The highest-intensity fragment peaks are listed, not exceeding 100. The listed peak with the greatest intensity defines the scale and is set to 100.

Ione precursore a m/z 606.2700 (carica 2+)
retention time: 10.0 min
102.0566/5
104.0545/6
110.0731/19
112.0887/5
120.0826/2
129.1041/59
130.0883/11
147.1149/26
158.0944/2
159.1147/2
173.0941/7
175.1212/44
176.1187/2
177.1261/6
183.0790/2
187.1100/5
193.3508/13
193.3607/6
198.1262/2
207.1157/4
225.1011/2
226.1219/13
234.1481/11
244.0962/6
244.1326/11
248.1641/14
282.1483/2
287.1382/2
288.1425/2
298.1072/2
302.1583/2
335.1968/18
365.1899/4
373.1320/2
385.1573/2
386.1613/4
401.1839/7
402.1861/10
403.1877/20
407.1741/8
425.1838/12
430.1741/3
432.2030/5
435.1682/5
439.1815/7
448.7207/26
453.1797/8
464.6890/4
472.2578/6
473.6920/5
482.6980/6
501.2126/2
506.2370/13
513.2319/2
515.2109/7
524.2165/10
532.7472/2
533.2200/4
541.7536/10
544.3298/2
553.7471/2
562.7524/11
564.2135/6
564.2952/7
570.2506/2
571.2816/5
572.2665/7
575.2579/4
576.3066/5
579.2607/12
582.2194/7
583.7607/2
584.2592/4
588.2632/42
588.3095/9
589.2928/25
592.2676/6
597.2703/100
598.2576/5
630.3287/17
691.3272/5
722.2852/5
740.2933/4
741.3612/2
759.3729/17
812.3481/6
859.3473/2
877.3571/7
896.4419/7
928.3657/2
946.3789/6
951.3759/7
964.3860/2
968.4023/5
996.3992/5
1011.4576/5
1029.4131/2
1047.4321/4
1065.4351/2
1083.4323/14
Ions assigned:
- a1, 102.0566
- imm(H), 110.0731
- y1-H2O, 129.1041
- y1-NH3, 130.0883
- y1, 147.1149
- a2, 173.0941
- b2-H2O, 183.0790
- int. HS, 225.1011
- y2, 248.1641
- b3-H2O, 298.1072
- y3, 335.1968
- a4, 425.1838
- b8-H2O^2, 430.1741
- b4-H2O, 435.1682
- b8^2, 439.1815
- y8^2, 448.7207
- b4, 453.1797
- y4, 472.2578
- b9-H2O^2, 473.6920
- b9^2, 482.6980
- y9^2, 506.2370
- b10-H2O^2, 524.2165
- y10-H2O^2, 532.7472
- b10^2, 533.2200
- y10^2, 541.7536
- b5-H2O, 564.2135
- b5, 582.2194
- prec-H2O^2, 597.2703
- y6, 630.3287
- b7-H2O, 722.2852
- b7, 740.2933
- y7-H2O, 741.3612
- y7, 759.3729
- b8-H2O, 859.3473
- b8, 877.3571
- y8, 896.4419
- b9-H2O, 946.3789
- b9, 964.3860
- y9, 1011.4576
- b10-H2O, 1047.4321
- b10, 1065.4351
Hits:
  EADHEGTHSTK [0.99]
PTMs: none; Precursor error: +3.3 ppm; Share of listed intensity explained: 53%; Bonds covered: 9 of 10; Protein match: Fibrinogen alpha chain (FGA, P02671); Residues: 610-620; Measured neutral mass: 1210.525 Da

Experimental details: Material from Homo sapiens was analysed. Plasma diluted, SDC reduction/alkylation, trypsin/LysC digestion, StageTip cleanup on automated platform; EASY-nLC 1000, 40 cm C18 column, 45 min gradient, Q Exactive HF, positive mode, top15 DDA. Sample details: material: blood plasma; clinical group: obesity; extract: undepleted plasma digest. Fragmented by HCD.